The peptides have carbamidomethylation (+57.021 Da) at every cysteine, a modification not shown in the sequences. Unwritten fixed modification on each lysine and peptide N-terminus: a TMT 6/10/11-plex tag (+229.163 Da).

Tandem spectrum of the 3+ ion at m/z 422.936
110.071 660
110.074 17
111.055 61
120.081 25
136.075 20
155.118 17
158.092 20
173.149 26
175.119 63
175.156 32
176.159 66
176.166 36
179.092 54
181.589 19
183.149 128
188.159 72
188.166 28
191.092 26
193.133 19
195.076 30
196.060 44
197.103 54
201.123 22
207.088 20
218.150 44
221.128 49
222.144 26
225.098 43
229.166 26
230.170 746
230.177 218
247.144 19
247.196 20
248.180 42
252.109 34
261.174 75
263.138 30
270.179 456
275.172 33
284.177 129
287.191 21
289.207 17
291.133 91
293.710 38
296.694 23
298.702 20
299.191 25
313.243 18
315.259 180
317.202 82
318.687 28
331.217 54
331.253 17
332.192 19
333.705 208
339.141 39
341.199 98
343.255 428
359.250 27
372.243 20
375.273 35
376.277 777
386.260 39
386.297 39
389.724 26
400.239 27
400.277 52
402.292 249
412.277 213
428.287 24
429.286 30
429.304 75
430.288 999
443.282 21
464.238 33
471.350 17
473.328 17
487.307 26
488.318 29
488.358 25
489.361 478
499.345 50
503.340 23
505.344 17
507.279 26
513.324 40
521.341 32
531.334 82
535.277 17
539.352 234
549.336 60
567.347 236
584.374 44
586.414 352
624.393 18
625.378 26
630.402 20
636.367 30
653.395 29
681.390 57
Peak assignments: 376.277 is y1+ +K, 489.361 is y2+ +L, 586.414 is y3+ +P, 293.710 is y3++, 343.255 is b1+ +L, 430.288 is b2+ +S, 567.347 is b3+ +H, 284.177 is b3++, 681.390 is b4+ +N, 341.199 is b4++, 389.724 is b5++ +P, 359.250 is y1-NH3+, 471.350 is y2-H2O+, 412.277 is b2-H2O+, 549.336 is b3-H2O+, 275.172 is b3-H2O++, 332.192 is b4-H2O++, 315.259 is a1+, 402.292 is a2+, 539.352 is a3+, 653.395 is a4+, 197.103 is internal SH-CO, 207.088 is internal SH-H2O, 225.098 is internal SH, 252.109 is internal HN, 339.141 is internal SHN, 110.071 is Imm-H, 230.170 is cleaved tag
Peptide candidates:
1) LSHNPLK (prob. 98%)
Molecular formula: C52[13C]8H101N13[15N]2O14 | Monoisotopic mass: 1265.7862 Da | Backbone bonds with an ion: 6 of 6 | Neutral mass: 1265.786 Da

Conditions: The sample was prepared from Sus scrofa domesticus. Enzyme used for proteolysis: trypsin. The instrument in this experiment was Orbitrap Fusion Lumos; ions were fragmented by HCD.